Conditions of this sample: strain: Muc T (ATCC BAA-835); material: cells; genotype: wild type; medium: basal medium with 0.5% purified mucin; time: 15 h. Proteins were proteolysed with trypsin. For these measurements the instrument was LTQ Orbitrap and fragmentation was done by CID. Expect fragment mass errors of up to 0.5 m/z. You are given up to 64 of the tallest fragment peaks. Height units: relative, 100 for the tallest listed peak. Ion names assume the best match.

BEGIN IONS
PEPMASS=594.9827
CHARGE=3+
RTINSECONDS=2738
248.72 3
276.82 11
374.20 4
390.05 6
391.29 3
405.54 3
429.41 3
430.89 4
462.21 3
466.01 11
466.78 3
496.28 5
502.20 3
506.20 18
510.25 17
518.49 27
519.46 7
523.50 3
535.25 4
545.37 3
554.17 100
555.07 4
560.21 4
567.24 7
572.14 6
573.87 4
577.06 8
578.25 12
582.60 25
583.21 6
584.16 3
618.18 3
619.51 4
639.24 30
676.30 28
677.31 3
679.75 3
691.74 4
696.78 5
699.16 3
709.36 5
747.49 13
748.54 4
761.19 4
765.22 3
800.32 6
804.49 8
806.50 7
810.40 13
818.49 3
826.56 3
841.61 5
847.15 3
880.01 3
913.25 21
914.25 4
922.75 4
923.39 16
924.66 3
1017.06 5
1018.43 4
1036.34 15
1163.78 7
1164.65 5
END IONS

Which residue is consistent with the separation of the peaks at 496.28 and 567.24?
Delta = 70.96; match: alanine (A) (residue mass 71.04).

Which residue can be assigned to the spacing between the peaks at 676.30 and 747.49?
Gap of 71.19 observed, consistent with residue mass 71.04 for alanine (A).

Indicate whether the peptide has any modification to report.
Negative.

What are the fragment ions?
506.20 = y4 | 676.30 = y6 | 747.49 = y7 | 430.89 = y8²⁺ | 841.61 = y16²⁺ | 496.28 = b5 | 567.24 = b6 | 810.40 = b8 | 923.39 = b9 | 1036.34 = b10 | 554.17 = b11²⁺ | 582.60 = b12²⁺ | 639.24 = b13²⁺ | 510.25 = b10-H2O²⁺ or b10-NH3²⁺ | 677.31 = y6 M+1 | 748.54 = y7 M+1

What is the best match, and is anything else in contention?
TPLPSAENLLAGLDESR 0.99

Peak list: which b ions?
b5, b6, b8, b9, b10, b11, b12 and b13.